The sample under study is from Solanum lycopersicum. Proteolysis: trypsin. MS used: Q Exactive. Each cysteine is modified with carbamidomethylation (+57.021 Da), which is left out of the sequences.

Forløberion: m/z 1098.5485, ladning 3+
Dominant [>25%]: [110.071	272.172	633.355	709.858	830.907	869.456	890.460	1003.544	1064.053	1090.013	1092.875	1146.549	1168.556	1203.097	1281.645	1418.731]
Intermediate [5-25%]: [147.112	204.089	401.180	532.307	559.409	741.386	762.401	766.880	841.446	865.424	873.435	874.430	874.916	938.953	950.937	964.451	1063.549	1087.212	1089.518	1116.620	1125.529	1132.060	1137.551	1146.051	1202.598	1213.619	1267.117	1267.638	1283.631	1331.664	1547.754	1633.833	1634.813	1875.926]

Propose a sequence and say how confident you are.
REDLLNQPSDIHNQSQSTNLLQETGTQVK
Reliability: 99%
Could also be: none in contention

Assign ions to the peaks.
- 147.112: y1
- 532.307: y5
- 633.355: y6
- 762.401: y7
- 890.460: y8
- 1003.544: y9
- 1116.620: y10
- 1418.731: y13
- 1633.833: y15
- 1063.549: y19++
- 401.180: b3
- 741.386: b6
- 869.456: b7
- 1168.556: b10
- 1281.645: b11
- 709.858: b12++
- 766.880: b13++
- 830.907: b14++
- 874.430: b15++
- 1875.926: b16
- 1089.518: b19++
- 1146.051: b20++
- 1202.598: b21++
- 873.435: y8-NH3
- 1213.619: y11-NH3
- 865.424: b15-H2O++
- 1137.551: b20-NH3++
- 1092.875: precursor-NH3+++
- 110.071: imm H
- 1090.013: b19++ isotope
- 1146.549: b20++ isotope

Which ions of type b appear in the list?
b3, b6, b7, b10, b11, b12, b13, b14, b15, b16, b19, b20 and b21.

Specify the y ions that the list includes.
y1, y5, y6, y7, y8, y9, y10, y13, y15 and y19.

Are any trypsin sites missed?
Missed after R1; count 1.